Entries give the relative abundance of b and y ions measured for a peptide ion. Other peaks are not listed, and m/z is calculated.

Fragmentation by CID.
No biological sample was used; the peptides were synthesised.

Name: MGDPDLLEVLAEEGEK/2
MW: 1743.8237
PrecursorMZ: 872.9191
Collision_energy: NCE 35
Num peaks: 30
276.155 11 y2
304.096 61 b3
333.177 110 y3
401.149 32 b4
462.219 134 y4
502.251 5 y9++
516.176 85 b5
591.262 248 y5
615.335 21 y11++
629.260 335 b6
662.299 744 y6
721.375 631 y13++
742.344 728 b7
775.383 685 y7
778.888 102 y14++
807.399 29 y15++
970.455 411 b9
1003.494 999 y9
1083.539 402 b10
1116.578 762 y10
1154.576 159 b11
1229.662 179 y11
1283.619 85 b12
1344.689 153 y12
1412.661 91 b13
1441.742 316 y13
1469.683 16 b14
1556.769 21 y14
1598.725 49 b15
1613.791 31 y15

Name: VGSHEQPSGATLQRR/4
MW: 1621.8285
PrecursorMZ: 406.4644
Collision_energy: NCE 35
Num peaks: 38
157.097 16 b2
166.114 1 y2++
175.119 4 y1
191.098 3 b4++
191.459 3 y4+++
225.142 5 y5+++
230.143 2 y3++
244.129 2 b3
248.821 2 y6+++
255.619 6 b5++
286.685 1 y4++
296.839 36 y8+++
319.648 67 b6++
329.189 287 y9+++
331.220 1 y2
337.209 10 y5++
368.175 17 b7++
371.876 3 y10+++
372.727 17 y6++
381.188 14 b4
401.238 148 y7++
440.201 6 b9++
444.754 80 y8++
459.279 3 y3
460.576 32 y12+++
475.720 5 b10++
489.587 241 y13+++
493.281 259 y9++
508.594 999 y14+++
510.231 24 b5
557.310 16 y10++
621.831 21 y11++
638.289 73 b6
646.815 1 b13++
673.410 1 y5
690.361 1 y12++
762.387 1 y14++
801.469 1 y7

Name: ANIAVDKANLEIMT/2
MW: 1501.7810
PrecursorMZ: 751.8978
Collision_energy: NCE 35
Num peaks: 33
251.106 84 y2
299.171 19 b3
364.190 40 y3
370.208 26 b4
392.222 1 b8++
449.243 1 b9++
460.250 4 y8++
469.277 47 b5
493.233 74 y4
505.785 9 b10++
517.763 5 y9++
567.297 7 y10++
570.306 203 b11++
584.304 30 b6
606.317 37 y5
626.848 999 b12++
659.358 16 y12++
692.369 805 b13++
712.399 70 b7
716.379 13 y13++
720.360 62 y6
783.436 52 b8
791.397 11 y7
897.479 75 b9
919.492 19 y8
1010.563 207 b10
1034.519 73 y9
1133.587 35 y10
1139.605 283 b11
1204.624 33 y11
1252.690 390 b12
1317.708 1 y12
1383.730 3 b13

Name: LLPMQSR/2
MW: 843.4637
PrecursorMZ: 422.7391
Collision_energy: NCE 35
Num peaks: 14
175.119 6 y1
227.175 218 b2
261.129 1 y4++
262.151 3 y2
309.655 999 y5++
324.228 3 b3
366.197 9 y6++
390.210 15 y3
455.269 3 b4
521.250 8 y4
583.327 3 b5
618.303 563 y5
670.359 4 b6
731.387 10 y6

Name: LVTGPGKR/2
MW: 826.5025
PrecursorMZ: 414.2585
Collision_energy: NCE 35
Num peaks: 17
175.119 95 y1
213.160 229 b2
229.148 59 y4++
303.214 25 y2
308.182 898 y6++
314.207 69 b3
327.203 31 b7++
357.716 236 y7++
360.235 41 y3
371.229 76 b4
457.288 169 y4
468.282 25 b5
514.310 292 y5
525.303 20 b6
615.357 999 y6
653.398 36 b7
714.426 19 y7

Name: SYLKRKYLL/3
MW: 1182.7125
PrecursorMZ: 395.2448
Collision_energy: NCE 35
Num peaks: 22
132.102 36 y1
245.186 11 y2
251.103 66 b2
268.676 1 y4++
324.695 3 b5++
346.726 44 y5++
364.187 8 b3
388.742 4 b6++
408.249 2 y3
410.774 60 y6++
467.316 999 y7++
470.274 11 b7++
492.282 2 b4
526.816 299 b8++
536.344 86 y4
548.847 106 y8++
648.383 1 b5
692.445 2 y5
776.478 3 b6
820.540 1 y6
933.624 1 y7
939.541 1 b7

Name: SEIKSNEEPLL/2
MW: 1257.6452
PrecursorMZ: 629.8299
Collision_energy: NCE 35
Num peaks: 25
217.082 63 b2
245.186 75 y2
273.150 2 b5++
330.166 78 b3
330.172 78 b6++
342.239 687 y3
458.261 55 b4
459.214 44 b8++
465.251 3 y8++
471.281 180 y4
507.741 522 b9++
521.793 57 y9++
545.293 28 b5
564.283 499 b10++
586.314 11 y10++
600.324 34 y5
659.336 39 b6
714.367 23 y6
788.378 256 b7
801.399 105 y7
917.421 999 b8
929.494 104 y8
1014.474 30 b9
1042.578 112 y9
1127.558 64 b10

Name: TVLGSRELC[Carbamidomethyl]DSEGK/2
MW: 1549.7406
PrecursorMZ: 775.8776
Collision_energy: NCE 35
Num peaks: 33
314.207 13 b3
333.177 34 y3
371.229 8 b4
372.206 9 b7++
420.209 445 y4
458.261 4 b5
469.200 8 y8++
508.763 6 b9++
535.236 104 y5
547.251 10 y9++
566.277 9 b10++
590.767 22 y10++
609.793 21 b11++
614.362 70 b6
619.278 118 y11++
674.314 14 b12++
675.820 530 y12++
695.266 163 y6
702.825 16 b13++
725.354 55 y13++
743.405 192 b7
808.351 94 y7
856.489 228 b8
937.393 56 y8
1016.519 179 b9
1093.494 25 y9
1131.546 999 b10
1180.526 33 y10
1218.578 128 b11
1237.548 143 y11
1347.621 597 b12
1350.632 124 y12
1404.642 177 b13

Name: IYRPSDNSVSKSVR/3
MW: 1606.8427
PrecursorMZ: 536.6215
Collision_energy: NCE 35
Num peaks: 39
175.119 198 y1
181.113 18 y3++
217.132 90 b3++
245.161 68 y4++
265.658 23 b4++
274.187 51 y2
277.155 63 b2
288.677 163 y5++
309.174 25 b5++
338.211 124 y6++
361.219 249 y3
366.687 39 b6++
381.727 88 y7++
423.709 84 b7++
433.256 117 b3
438.749 551 y8++
467.225 311 b8++
489.314 299 y4
496.262 195 y9++
516.759 345 b9++
530.309 999 b4
539.778 17 y10++
560.275 141 b10++
576.346 907 y5
588.304 186 y11++
617.341 246 b5
624.323 81 b11++
666.355 201 y12++
675.415 451 y6
717.373 100 b13++
732.367 558 b6
747.887 183 y13++
762.447 80 y7
846.410 227 b7
876.490 6 y8
933.442 224 b8
1032.511 76 b9
1119.543 12 b10
1175.601 7 y11

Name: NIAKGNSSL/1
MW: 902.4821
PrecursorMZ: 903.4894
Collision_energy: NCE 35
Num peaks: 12
299.171 161 b3
306.166 3 y3
420.209 7 y4
427.266 85 b4
477.230 26 y5
484.288 122 b5
598.331 254 b6
605.325 999 y6
676.362 984 y7
685.363 219 b7
772.395 179 b8
789.446 98 y8

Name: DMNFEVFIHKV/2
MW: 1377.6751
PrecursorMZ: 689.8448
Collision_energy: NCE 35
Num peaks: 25
246.181 257 y2
247.075 153 b2
322.200 6 y5++
361.118 271 b3
383.240 571 y3
436.255 15 y7++
496.324 284 y4
508.186 297 b4
509.790 107 y8++
566.811 793 y9++
567.258 793 b9++
631.305 135 b10++
632.331 606 y10++
637.229 386 b5
643.393 999 y5
736.297 299 b6
742.461 636 y6
871.504 824 y7
883.365 211 b7
996.450 210 b8
1018.572 539 y8
1132.615 292 y9
1133.508 694 b9
1261.603 15 b10
1263.655 5 y10

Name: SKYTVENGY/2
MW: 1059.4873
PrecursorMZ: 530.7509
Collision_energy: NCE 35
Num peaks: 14
239.103 56 y2
379.198 147 b3
440.214 399 b8++
480.245 352 b4
482.188 381 y4
487.235 12 y8++
579.314 999 b5
581.257 358 y5
682.304 112 y6
708.356 323 b6
822.399 173 b7
845.368 449 y7
879.421 254 b8
973.463 5 y8

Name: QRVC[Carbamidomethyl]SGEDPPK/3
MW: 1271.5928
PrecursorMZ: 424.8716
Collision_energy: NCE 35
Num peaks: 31
143.087 10 b2++
147.113 42 y1
171.113 18 y3++
192.621 10 b3++
244.166 89 y2
272.637 72 b4++
285.167 80 b2
293.148 5 y5++
316.153 90 b5++
321.658 39 y6++
341.218 999 y3
344.663 97 b6++
365.174 38 y7++
384.235 141 b3
409.185 550 b7++
445.190 64 y8++
456.245 132 y4
466.698 879 b8++
494.724 134 y9++
515.225 353 b9++
544.266 219 b4
563.751 122 b10++
572.774 109 y10++
585.288 81 y5
631.298 29 b5
642.309 77 y6
688.320 13 b6
729.341 49 y7
817.362 3 b7
889.372 2 y8
1029.442 1 b9